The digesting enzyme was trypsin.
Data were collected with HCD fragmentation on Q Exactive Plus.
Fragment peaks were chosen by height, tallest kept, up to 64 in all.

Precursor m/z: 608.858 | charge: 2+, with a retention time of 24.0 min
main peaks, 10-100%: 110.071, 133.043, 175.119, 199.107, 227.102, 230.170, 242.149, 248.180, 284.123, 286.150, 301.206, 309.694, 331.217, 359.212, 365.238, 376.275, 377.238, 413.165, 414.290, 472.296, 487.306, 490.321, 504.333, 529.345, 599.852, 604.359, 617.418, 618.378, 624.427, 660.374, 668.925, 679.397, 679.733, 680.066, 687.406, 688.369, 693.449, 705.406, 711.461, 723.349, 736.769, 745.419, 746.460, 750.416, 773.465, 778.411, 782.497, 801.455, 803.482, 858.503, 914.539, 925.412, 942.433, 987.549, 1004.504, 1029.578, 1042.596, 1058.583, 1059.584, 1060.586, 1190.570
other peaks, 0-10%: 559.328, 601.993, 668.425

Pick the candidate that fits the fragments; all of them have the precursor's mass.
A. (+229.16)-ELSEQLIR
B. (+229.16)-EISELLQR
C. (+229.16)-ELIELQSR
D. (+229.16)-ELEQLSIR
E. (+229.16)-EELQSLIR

Answer: B
Counting the matched b and y ions gives 9 for A, 11 for B, 6 for C, 6 for D and 5 for E.

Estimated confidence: confident, 99%
Peaks accounted for: y1 175.119; tag ion 230.170; y2-17 286.150; a1 331.217; b1 359.212; b2 472.296; y4 529.345; b3 559.328; p-18^2 599.852; a4 660.374; b4 688.369; y6 745.419; b5 801.455; y7 858.503; b6 914.539; b7 1042.596